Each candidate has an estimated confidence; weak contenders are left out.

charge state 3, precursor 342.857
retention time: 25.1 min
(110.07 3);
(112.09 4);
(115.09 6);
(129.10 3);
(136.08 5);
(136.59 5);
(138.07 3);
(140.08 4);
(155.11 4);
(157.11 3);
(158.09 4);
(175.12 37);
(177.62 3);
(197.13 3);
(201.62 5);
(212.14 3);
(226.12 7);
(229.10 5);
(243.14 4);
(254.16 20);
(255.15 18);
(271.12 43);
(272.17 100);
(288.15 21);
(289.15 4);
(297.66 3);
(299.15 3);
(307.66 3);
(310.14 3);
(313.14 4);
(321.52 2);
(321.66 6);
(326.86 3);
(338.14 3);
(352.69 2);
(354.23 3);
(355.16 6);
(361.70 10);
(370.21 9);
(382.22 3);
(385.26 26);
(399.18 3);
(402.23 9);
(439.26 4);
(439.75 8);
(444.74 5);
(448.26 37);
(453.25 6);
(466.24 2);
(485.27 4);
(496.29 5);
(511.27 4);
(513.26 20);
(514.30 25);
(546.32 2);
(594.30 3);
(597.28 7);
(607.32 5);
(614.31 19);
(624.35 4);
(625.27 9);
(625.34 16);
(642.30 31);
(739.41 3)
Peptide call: MRPQELPR
Estimated confidence: firm, 99%
Modified residues: none; Calculated mass: 1025.5440 Da; Explained intensity: 72%; Protein's organism: Homo sapiens; Precursor neutral mass: 1025.549 Da; Stretches of unproven order: P3-Q4
Annotated peaks: 175.12: y1, 272.17: y2, 136.59: y2++, 385.26: y3, 514.30: y4, 739.41: y6, 370.21: y6++, 448.26: y7++, 288.15: b2, 513.26: b4, 321.66: b5++, 157.11: y1-H2O, 158.09: y1-NH3, 254.16: y2-H2O, 255.15: y2-NH3, 496.29: y4-H2O, 624.35: y5-H2O, 625.34: y5-NH3, 361.70: y6-NH3++, 439.26: y7-H2O++, 439.75: y7-NH3++, 271.12: b2-NH3, 313.14: b5-NH3++, 485.27: a4, 226.12: internal-PQ, 243.14: internal-EL, 355.16: internal-PQE, 382.22: internal-RPQ, 511.27: internal-RPQE, 112.09: imm. R-NH3

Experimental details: Source species: Homo sapiens. The digesting enzyme was trypsin. Fragmentation | HCD.